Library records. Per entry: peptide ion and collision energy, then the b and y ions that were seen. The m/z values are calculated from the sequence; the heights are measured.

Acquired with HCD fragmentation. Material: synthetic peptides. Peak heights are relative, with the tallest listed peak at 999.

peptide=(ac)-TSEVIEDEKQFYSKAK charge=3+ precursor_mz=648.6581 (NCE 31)
```
147.113[210] "y1"
218.150[210] "y2"
346.245[50] "y3"
360.140[270] "b3"
433.277[110] "y4"
459.209[140] "b4"
500.285[50] "y8(2+)"
564.806[120] "y9(2+)"
596.340[150] "y5"
622.320[200] "y10(2+)"
686.841[470] "y11(2+)"
743.383[999] "y12(2+)"
792.917[679] "y13(2+)"
857.438[210] "y14(2+)"
871.467[110] "y7"
900.954[330] "y15(2+)"
999.562[60] "y8"
1128.605[50] "y9"
1243.632[50] "y10"
```

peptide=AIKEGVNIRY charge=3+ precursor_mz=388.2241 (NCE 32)
```
182.081[260] "y1"
185.128[130] "b2"
338.182[420] "y2"
451.266[450] "y3"
489.772[320] "y8(2+)"
499.287[170] "b5"
565.309[999] "y4"
598.356[50] "b6"
664.378[60] "y5"
721.399[719] "y6"
850.442[999] "y7"
978.537[60] "y8"
```

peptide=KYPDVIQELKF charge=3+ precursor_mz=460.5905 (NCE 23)
```
166.086[170] "y1"
292.166[20] "b2"
294.181[100] "y2"
332.687[90] "y5(2+)"
358.703[50] "b6(2+)"
389.229[90] "y6(2+)"
407.265[90] "y3"
422.732[30] "b7(2+)"
487.253[20] "b8(2+)"
504.245[140] "b4"
536.308[210] "y4"
544.803[10] "y9(2+)"
603.314[999] "b5"
664.366[589] "y5"
716.398[160] "b6"
777.451[50] "y6"
844.456[30] "b7"
973.499[20] "b8"
1086.583[60] "b9"
```

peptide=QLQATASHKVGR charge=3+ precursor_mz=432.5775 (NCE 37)
```
175.119[190] "y1"
230.156[20] "y4(2+)"
232.140[280] "y2"
242.150[120] "b2"
298.685[460] "y5(2+)"
331.209[719] "y3"
342.201[350] "y6(2+)"
370.208[20] "b3"
377.720[240] "y7(2+)"
428.243[290] "y8(2+)"
459.304[999] "y4"
463.762[240] "y9(2+)"
527.791[30] "y10(2+)"
596.363[380] "y5"
683.395[440] "y6"
754.432[270] "y7"
855.480[210] "y8"
926.517[90] "y9"
```

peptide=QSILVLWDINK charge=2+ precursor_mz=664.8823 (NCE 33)
```
147.113[400] "y1"
216.098[490] "b2"
261.156[549] "y2"
329.182[320] "b3"
374.240[330] "y3"
442.266[90] "b4"
489.267[390] "y4"
541.334[30] "b5"
675.346[609] "y5"
788.430[999] "y6"
887.499[659] "y7"
1000.583[599] "y8"
1113.667[240] "y9"
1200.699[100] "y10"
```

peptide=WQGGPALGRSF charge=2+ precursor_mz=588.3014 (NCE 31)
```
315.145[180] "b2"
372.167[30] "b3"
374.211[50] "y7(2+)"
409.219[10] "y3"
429.188[10] "b4"
466.241[210] "y4"
495.262[10] "y10(2+)"
579.325[90] "y5"
650.362[30] "y6"
747.415[200] "y7"
804.436[130] "y8"
861.458[999] "y9"
989.516[120] "y10"
```

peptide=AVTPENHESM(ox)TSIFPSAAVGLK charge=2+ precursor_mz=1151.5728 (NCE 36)
```
147.113[639] "y1"
171.113[460] "b2"
260.197[290] "y2"
272.160[110] "b3"
317.218[799] "y3"
416.287[619] "y4"
487.324[390] "y5"
558.361[220] "y6"
645.393[140] "y7"
742.446[999] "y8"
749.358[260] "b7"
878.400[220] "b8"
889.514[420] "y9"
1089.630[140] "y11"
1190.678[120] "y12"
1413.631[140] "b13"
1560.700[110] "b14"
```